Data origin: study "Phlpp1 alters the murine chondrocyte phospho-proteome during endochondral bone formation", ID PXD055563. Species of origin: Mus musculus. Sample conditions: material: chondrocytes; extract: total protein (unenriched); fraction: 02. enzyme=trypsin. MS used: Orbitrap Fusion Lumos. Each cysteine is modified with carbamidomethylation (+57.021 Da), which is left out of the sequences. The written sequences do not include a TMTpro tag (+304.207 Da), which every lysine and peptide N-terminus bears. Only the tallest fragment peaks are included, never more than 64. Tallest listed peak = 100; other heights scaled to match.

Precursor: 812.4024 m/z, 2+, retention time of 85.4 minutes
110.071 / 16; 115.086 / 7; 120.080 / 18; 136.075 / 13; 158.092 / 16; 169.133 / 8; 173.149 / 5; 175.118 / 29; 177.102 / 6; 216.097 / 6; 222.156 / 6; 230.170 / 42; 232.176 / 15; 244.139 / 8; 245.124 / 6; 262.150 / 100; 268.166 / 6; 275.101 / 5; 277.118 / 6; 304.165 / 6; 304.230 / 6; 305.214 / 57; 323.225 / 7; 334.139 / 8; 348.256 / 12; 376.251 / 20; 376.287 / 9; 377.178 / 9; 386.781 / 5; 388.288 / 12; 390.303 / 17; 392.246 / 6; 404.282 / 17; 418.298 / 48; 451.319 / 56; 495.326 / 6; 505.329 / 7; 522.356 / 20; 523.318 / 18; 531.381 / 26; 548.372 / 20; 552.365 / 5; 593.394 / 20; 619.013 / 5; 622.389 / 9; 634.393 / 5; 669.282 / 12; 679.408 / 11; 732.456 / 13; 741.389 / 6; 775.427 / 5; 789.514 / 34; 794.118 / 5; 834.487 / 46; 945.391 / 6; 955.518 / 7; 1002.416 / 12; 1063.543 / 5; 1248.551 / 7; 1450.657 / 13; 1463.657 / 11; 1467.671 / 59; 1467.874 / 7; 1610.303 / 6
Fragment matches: 175.118 (y(1) +R); 262.150 (y(2) +S); 377.178 (y(3) +D); 669.282 (y(5) +YE); 945.391 (y(7) +FE); 1002.416 (y(8) +G); 1248.551 (y(10) +FV); 376.251 (b(1) +A); 523.318 (b(2) +F); 622.389 (b(3) +V); 679.408 (b(4) +G); 955.518 (b(6) +FE); 158.092 (y(1)-NH3); 244.139 (y(2)-H2O); 245.124 (y(2)-NH3); 348.256 (a(1)); 495.326 (a(2)); 304.165 (internal FVG); 334.139 (internal GFE); 120.080 (Imm-F); 136.075 (Imm-Y); 305.214 (cleaved tag)
Likeliest peptide: AFVGFEYEDSR, probability 0.99
Chemical formula: C68[13C]7H107N15[15N]2O23 | Calculated mass: 1622.7901 Da | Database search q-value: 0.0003 | Source protein: Nonsense-mediated mRNA decay factor SMG8 (Smg8, Q8VE18) | Protein's organism: Mus musculus | Precursor neutral mass: 1622.790 Da | Order taken from the database: F5-E6, Y7-E8